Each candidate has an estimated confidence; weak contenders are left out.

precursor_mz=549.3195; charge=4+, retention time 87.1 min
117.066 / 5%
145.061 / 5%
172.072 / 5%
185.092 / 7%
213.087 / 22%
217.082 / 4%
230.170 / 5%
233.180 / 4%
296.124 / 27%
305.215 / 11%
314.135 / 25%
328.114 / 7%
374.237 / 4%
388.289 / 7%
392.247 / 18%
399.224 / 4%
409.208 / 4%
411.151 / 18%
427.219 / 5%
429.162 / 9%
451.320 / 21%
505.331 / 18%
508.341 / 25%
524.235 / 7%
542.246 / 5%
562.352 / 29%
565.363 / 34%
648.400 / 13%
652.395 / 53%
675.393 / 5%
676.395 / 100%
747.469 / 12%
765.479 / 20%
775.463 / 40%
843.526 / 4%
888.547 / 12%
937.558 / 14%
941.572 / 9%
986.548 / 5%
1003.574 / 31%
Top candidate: [TMTpro]-SLGNVIDPDTIISGGK[TMTpro] - confident, 99%
Modified residues: a TMTpro tag on the N-terminus and a TMTpro tag on K16
Precursor error: -0.6 ppm
Cleavages seen: 12 of 15
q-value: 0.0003
Organism: Rattus norvegicus
Order taken from the database: P8-I11
Identified fragments:
451.320 y1
508.341 y2
565.363 y3
652.395 y4
765.479 y5
392.247 b1
505.331 b2
562.352 b3
676.395 b4
775.463 b5
888.547 b6
1003.574 b7
747.469 y5-H2O
374.237 y5-H2O²⁺
986.548 b7-NH3
648.400 a4
117.066 internal-SG-CO
145.061 internal-SG
172.072 internal-GN
185.092 internal-DP-CO
213.087 internal-DP
217.082 internal-DT
296.124 internal-PDT-H2O
314.135 internal-PDT
328.114 internal-DPD
427.219 internal-PDTI
429.162 internal-DPDT
305.215 cleaved tag

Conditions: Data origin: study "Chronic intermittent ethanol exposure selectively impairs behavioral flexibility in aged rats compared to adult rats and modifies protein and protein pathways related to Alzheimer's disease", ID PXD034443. This one is from Rattus norvegicus. Sample details: material: hippocampus; time: aged (70 weeks old at start); tmt mix: ethanol gavage and water gavage rats; fraction: 7. The digesting enzyme was trypsin. Instrument of acquisition: Q Exactive HF.